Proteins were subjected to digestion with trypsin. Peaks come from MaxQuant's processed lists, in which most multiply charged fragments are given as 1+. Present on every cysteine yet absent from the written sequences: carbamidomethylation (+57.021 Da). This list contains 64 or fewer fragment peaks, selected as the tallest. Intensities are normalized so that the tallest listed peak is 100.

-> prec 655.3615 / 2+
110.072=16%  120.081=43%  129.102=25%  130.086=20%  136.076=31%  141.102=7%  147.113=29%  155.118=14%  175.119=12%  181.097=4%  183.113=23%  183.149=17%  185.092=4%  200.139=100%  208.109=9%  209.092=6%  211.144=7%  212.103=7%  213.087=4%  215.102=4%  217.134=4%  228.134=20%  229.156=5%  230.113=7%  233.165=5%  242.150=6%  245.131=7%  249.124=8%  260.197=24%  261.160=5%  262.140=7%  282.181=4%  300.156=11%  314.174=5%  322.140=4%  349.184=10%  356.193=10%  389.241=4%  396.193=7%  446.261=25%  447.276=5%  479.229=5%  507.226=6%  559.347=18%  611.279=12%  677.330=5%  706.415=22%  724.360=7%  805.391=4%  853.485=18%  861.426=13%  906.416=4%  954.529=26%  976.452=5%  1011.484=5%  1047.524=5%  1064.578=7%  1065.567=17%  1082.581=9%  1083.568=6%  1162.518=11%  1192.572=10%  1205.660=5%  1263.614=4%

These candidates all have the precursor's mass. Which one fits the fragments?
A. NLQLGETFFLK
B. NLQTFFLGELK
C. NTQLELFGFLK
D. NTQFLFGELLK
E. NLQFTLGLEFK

Which one? B, NLQTFFLGELK.

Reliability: high, 99%
Assigned peaks:
m/z 120.081: immonium F
m/z 129.102: y1-H2O+
m/z 130.086: y1-NH3+
m/z 147.113: y1+
m/z 200.139: a2+
m/z 212.103: internal QT-H2O
m/z 228.134: b2+
m/z 230.113: internal QT
m/z 233.165: internal FL-CO
m/z 242.150: internal LQ
m/z 249.124: internal TF
m/z 260.197: y2+
m/z 261.160: internal FL
m/z 300.156: internal LGE
m/z 356.193: b3+
m/z 389.241: y3+
m/z 396.193: internal TFF
m/z 446.261: y4+
m/z 559.347: y5+
m/z 706.415: y6+
m/z 853.485: y7+
m/z 954.529: y8+
m/z 1064.578: y9-H2O+
m/z 1065.567: y9-NH3+
m/z 1082.581: y9+